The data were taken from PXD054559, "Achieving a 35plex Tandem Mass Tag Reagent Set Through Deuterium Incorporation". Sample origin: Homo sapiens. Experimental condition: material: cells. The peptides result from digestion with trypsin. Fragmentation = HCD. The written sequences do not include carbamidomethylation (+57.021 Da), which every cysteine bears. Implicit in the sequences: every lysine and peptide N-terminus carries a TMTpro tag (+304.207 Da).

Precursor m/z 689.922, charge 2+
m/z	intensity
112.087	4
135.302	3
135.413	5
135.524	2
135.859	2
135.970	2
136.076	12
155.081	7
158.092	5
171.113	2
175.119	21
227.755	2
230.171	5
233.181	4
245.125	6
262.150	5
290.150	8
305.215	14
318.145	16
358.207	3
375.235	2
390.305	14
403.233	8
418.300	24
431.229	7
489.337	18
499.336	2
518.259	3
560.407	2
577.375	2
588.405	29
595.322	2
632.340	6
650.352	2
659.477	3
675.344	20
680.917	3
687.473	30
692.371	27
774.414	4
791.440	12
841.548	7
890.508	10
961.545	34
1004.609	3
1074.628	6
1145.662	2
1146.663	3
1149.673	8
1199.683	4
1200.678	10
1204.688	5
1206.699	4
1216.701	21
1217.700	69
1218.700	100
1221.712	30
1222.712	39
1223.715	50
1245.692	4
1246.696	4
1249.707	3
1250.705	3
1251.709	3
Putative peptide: IAVVPGYISR (confidence 99%)
Molecular formula: C58[13C]7H108N14[15N]2O16
Calculated mass: 1377.8305 Da
Bond coverage: 9 of 9
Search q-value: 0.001
Source protein: Dolichyl-diphosphooligosaccharide--protein glycosyltransferase subunit STT3A (STT3A, P46977)
Cleavage: one end was not made by the enzyme
Residues whose order the peaks leave open: none
Matched peaks: 961.545 y9, 687.473 b4, 588.405 b3, 692.371 y6, 418.300 b1, 175.119 y1, 675.344 y6-NH3, 489.337 b2, 318.145 PGY internal, 390.305 a1, 305.215 cleaved tag, 791.440 y7, 136.076 immonium Y, 890.508 y8, 841.548 b6, 431.229 PGYI internal, 245.125 y2-NH3, 158.092 y1-NH3, 262.150 y2, 774.414 y7-NH3, 112.087 immonium R-NH3, 518.259 PGYIS internal, 1004.609 b7, 680.917 p-H2O++, 358.207 y3-NH3, 659.477 a4, 375.235 y3, 595.322 y5, 560.407 a3